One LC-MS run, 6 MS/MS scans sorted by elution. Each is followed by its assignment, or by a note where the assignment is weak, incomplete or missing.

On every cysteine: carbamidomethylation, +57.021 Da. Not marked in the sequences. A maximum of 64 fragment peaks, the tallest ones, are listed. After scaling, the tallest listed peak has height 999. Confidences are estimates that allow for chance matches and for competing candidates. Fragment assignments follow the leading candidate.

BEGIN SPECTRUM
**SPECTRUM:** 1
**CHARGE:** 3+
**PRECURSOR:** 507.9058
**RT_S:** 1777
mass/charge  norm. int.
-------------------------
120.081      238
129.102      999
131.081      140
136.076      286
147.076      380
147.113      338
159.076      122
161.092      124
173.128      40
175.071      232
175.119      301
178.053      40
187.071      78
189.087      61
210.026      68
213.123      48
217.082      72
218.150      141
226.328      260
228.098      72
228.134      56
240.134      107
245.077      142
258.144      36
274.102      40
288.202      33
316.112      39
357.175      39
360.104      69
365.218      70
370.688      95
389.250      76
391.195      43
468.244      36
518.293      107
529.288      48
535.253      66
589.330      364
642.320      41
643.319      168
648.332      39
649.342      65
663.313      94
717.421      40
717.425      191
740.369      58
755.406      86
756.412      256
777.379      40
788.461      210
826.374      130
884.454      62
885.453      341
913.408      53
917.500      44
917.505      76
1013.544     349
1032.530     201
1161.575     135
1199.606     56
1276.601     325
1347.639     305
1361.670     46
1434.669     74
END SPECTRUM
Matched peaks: y1 +K (147.11), y3^2 +SS (161.09), b2 +TS (189.09), b4^2 +EH (228.10), y1-H2O (129.10)
Candidate: TSEHCEKEKASSK with an M+1 precursor - 0.25; SSKENAEQEKDTR - 0.10; something else - 0.65
The evidence is split between these peptides.
Probable second peptide in the scan: KELNYFAK, 2+, precursor 506.78. Ions: y2 (218.15), b2 (258.14), y3 (365.22), b5 (648.33), y6 (755.41), y7 (884.45)

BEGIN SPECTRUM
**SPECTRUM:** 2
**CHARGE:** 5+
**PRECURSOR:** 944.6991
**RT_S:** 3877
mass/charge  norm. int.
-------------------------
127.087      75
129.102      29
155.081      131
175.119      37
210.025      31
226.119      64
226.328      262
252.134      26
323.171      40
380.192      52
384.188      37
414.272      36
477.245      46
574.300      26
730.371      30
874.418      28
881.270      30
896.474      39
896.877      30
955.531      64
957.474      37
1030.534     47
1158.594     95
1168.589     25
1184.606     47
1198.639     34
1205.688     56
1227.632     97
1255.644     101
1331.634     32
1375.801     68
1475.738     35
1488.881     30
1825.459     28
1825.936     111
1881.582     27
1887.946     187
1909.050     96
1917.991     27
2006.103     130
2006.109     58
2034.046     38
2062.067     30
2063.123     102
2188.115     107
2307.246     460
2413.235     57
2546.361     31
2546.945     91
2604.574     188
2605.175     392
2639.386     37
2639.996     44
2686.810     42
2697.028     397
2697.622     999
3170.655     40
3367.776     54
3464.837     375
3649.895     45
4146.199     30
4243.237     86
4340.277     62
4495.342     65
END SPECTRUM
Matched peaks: nothing assigned
Candidate: not identified

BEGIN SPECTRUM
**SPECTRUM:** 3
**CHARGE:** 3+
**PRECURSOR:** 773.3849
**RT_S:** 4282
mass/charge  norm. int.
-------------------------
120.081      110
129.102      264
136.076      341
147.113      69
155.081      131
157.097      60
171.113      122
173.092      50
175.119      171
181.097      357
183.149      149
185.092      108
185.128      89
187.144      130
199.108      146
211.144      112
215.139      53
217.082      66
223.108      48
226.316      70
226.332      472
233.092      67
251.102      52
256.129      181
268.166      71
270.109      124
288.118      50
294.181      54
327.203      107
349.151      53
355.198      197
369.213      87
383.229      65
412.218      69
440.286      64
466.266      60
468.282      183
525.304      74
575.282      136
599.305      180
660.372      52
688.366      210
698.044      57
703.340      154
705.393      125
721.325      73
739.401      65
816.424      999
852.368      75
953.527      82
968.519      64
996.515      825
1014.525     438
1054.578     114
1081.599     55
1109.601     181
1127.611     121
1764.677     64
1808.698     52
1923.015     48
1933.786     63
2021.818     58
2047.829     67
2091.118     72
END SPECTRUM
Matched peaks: nothing assigned
Candidate: no reliable match

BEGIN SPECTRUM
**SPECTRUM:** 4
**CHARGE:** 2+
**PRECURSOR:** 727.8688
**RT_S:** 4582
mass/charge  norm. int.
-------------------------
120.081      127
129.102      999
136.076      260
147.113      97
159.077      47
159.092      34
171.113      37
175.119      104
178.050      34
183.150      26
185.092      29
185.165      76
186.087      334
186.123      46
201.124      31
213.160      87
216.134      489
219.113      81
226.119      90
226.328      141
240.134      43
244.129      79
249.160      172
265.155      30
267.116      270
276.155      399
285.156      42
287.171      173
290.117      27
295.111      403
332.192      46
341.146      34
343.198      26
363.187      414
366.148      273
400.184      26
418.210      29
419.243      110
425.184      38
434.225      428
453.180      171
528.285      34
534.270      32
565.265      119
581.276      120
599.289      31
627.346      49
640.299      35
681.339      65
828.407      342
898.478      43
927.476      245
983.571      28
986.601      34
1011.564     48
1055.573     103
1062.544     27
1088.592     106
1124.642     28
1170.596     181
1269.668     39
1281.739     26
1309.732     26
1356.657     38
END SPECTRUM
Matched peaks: nothing assigned
Candidate: unassigned

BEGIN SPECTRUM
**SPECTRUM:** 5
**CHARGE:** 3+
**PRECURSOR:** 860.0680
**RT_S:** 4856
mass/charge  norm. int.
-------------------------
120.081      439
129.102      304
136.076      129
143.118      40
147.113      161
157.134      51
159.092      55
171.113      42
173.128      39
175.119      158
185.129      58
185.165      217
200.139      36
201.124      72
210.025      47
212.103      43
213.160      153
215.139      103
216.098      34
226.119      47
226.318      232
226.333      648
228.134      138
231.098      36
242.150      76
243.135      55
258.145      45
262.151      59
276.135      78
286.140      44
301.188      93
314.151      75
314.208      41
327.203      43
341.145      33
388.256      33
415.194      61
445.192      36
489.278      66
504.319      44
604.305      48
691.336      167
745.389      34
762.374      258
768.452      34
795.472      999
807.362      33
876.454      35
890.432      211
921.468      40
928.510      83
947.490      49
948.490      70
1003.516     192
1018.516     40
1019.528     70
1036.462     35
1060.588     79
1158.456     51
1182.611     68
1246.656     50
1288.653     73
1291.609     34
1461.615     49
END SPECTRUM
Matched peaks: nothing assigned
Candidate: no reliable match

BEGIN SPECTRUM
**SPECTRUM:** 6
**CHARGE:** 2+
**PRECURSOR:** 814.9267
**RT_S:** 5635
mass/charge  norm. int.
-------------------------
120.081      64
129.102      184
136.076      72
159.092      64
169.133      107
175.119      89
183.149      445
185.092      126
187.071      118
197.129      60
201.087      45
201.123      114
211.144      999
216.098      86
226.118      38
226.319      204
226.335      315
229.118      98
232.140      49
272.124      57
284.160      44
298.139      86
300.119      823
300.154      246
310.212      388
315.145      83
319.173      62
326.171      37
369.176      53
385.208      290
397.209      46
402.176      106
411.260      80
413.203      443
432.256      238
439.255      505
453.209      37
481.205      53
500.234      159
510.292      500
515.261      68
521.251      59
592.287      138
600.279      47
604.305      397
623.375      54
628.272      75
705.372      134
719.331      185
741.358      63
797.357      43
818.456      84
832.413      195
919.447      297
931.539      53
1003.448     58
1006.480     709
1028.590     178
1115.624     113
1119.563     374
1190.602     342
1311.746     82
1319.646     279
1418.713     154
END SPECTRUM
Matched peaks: y1 +R (175.12), y2 +G (232.14), b2 +VE (229.12), b3 +P (326.17), b4 +S (413.20), b5 +S (500.23), a2 (201.12), a4 (385.21)
Candidate: VEPSSLESSPGLGRGR with an M+1 precursor - 0.30; something else - 0.70

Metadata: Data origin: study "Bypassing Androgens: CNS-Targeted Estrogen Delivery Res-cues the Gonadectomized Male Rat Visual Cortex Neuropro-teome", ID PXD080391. In terms of species, the sample is from Rattus norvegicus. The peptides result from digestion with trypsin. Data were collected on Orbitrap Exploris 480.